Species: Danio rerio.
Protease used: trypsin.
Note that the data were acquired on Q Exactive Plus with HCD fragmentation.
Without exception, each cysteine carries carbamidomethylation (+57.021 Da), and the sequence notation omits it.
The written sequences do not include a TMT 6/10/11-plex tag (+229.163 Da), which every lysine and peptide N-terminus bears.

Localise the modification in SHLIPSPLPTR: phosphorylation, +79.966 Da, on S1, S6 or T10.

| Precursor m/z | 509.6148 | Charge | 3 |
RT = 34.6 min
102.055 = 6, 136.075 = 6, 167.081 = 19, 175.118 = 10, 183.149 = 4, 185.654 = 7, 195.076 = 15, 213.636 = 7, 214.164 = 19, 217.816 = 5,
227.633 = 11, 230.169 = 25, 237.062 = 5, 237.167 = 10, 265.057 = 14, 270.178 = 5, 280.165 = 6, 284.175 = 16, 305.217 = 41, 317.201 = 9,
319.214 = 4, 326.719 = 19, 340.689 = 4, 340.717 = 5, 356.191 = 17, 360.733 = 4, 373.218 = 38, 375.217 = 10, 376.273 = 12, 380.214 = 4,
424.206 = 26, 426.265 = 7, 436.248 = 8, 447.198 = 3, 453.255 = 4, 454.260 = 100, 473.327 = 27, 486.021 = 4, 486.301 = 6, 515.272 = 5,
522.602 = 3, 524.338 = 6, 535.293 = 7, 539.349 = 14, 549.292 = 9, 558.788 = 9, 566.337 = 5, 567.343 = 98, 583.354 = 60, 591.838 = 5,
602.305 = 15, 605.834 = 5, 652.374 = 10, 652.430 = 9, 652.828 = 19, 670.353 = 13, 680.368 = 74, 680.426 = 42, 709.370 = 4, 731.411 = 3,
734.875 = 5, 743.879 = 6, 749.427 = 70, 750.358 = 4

Modified at S6: SHLIPS[Phospho]PLPTR. S6 accounts for y3+ at 373.218, y4+ at 486.301 and y5+ at 583.354, which T10 cannot do. Take b2+ at 454.260, b3+ at 567.343 and b4+ at 680.426: this evidence fits S6 and not S1.

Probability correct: 0.99
What each peak is:
175.118: y1+
227.633: b2++
230.169: tag ion
237.062: internal PS[Phospho]-CO
265.057: internal PS[Phospho]
284.175: b3++
317.201: b1+
340.717: b4++
356.191: y3-NH3+
373.218: y3+
375.217: y7-H3PO4++
424.206: y7++
426.265: a2+
436.248: b2-H2O+
454.260: b2+
486.301: y4+
539.349: a3+
567.343: b3+
583.354: y5+
652.374: y6-H3PO4+
652.430: a4+
680.426: b4+
749.427: y7-H3PO4+
750.358: y6+